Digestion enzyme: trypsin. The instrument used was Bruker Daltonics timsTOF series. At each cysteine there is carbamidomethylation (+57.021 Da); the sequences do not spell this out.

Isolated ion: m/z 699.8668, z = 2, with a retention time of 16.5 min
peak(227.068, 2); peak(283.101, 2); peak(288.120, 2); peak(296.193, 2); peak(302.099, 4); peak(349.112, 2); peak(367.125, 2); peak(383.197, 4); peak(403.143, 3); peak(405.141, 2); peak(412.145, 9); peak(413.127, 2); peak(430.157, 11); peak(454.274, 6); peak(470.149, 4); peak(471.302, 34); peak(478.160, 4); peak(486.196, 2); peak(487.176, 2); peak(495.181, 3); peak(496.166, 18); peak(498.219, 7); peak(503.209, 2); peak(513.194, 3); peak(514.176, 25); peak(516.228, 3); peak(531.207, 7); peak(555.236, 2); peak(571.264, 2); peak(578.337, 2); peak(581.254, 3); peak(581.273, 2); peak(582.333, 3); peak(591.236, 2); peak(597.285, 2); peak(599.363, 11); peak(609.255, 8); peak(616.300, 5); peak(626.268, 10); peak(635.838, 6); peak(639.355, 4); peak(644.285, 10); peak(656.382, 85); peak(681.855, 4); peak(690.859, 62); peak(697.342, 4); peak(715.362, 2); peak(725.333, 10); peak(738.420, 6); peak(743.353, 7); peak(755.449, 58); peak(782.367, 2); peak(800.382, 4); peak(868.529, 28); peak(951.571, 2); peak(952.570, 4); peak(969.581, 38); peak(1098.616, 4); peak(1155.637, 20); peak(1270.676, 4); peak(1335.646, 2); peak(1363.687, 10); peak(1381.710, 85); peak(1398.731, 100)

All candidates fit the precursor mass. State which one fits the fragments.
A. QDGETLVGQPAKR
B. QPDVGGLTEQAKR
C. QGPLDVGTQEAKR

The answer is QDGETLVGQPAKR, option A. A count of matched b and y ions gives 16 for A, 2 for B and 2 for C.

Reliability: very strong, 99%
Identified fragments:
precursor	1398.731
y6	656.382
precursor-H2O(2+)	690.859
y7	755.449
y9	969.581
y4	471.302
y8	868.529
b5-NH3	514.176
y11	1155.637
b4	430.157
y5	599.363
b7-H2O	725.333
b6	644.285
b6-H2O	626.268
b4-H2O	412.145
b7	743.353
b5	531.207
y12(2+)	635.838
y7-NH3	738.420
y4-NH3	454.274
y6-NH3	639.355
y12	1270.676
y9-NH3	952.570
int(DGE)	302.099
y10	1098.616
b8	800.382
b5-H2O	513.194
y5-NH3	582.333
int(DGET)	403.143
a5	503.209
b2-NH3	227.068
y11(2+)	578.337
b4-NH3	413.127
y9-H2O	951.571
int(GET)	288.120
b3-H2O	283.101
b8-H2O	782.367
a7	715.362